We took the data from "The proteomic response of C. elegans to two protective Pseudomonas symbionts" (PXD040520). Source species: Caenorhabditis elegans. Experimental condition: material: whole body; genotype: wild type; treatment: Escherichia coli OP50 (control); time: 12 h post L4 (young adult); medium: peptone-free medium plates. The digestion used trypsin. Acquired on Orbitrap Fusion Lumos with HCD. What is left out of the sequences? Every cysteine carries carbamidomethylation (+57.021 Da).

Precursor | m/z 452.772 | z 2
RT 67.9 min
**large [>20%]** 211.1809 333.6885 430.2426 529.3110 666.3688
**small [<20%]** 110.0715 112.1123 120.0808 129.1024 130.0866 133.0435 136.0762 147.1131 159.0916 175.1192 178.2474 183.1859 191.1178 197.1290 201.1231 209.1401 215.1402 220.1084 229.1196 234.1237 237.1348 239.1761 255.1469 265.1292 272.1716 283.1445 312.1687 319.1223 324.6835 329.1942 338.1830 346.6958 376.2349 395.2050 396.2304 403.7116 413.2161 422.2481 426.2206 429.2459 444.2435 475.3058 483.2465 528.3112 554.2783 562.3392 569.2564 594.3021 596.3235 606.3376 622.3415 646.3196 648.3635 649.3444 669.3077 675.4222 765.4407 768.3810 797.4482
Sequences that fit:
1. (+26)-IVHVTGPR [fairly high, 85%]
Intensity explained: 78%
Bond coverage: 7 of 7
Protein: Large ribosomal subunit protein uL6 (rpl-9, Q95Y90)
Residues: 24-31
Species: Caenorhabditis elegans
Residues the ladder does not order: none
Peak identities:
y6	666.3688
a2	211.1809
y6++	333.6885
y5	529.3110
y4	430.2426
Imm-H	110.0715
internal VH	237.1348
internal HVT	338.1830
b3	376.2349
b2	239.1761
internal VH-CO	209.1401
y1	175.1192
y6-NH3	649.3444
y3	329.1942
y4-NH3	413.2161
y7	765.4407
a1	112.1123
y3-NH3	312.1687
internal HVTG	395.2050
y2-NH3	255.1469
internal VT	201.1231
y6-H2O++	324.6835
y6-H2O	648.3635
y2	272.1716
b4	475.3058